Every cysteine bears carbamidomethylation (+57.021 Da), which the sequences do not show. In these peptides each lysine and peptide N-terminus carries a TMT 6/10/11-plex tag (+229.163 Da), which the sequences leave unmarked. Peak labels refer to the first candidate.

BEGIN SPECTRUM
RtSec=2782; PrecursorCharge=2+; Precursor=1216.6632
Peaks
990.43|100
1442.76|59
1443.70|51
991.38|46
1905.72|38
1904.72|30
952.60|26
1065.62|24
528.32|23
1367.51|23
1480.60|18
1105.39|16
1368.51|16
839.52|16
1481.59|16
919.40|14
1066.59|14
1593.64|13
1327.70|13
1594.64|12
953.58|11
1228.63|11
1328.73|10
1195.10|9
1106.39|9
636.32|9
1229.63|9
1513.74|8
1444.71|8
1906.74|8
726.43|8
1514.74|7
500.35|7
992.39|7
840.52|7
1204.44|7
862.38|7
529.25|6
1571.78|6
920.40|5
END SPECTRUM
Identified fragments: y5 (636.32); y7 (862.38); y8 (919.40); y9 (990.43); y10 (1105.39); y11 (1204.44); y12 (1367.51); y13 (1480.60); y14 (1593.64); y17 (1904.72); b3 (528.32); b5 (726.43); b6 (839.52); b7 (952.60); b8 (1065.62); b9 (1228.63); b10 (1327.70); b11 (1442.76); b12 (1513.74); a3 (500.35); b3 isotope (529.25); b6 isotope (840.52); y8 isotope (920.40); b7 isotope (953.58); y9 isotope (991.38); b8 isotope (1066.59); y10 isotope (1106.39); b9 isotope (1229.63); b10 isotope (1328.73); y12 isotope (1368.51); b11 isotope (1443.70); y13 isotope (1481.59); b12 isotope (1514.74); y14 isotope (1594.64); y17 isotope (1905.72)
Call: IGQPTLLLYVDAGPETMTQR, 0.99
Theoretical neutral mass: 2431.2984 Da | Precursor error: +5.5 ppm | Cleavages seen: 11 of 19 | Source protein: Adenylate kinase isoenzyme 1 (AK1, P00568) | Species: Homo sapiens | Precursor neutral mass: 2431.312 Da | Order not fixed by the main ion series: I1-Q3, P4-T5, P14-E15, T16-R20

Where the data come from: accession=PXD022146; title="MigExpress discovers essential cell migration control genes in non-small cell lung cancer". Sample from Homo sapiens. Sample details: material: cultured cells (cell lysate); medium: RPMI with 10% FBS. Peptides were generated by digestion with trypsin. The peptide ions were fragmented by CID; the mass spectrometer was Orbitrap Fusion Lumos. Fragments were measured at unit resolution, so match them within 0.5 m/z.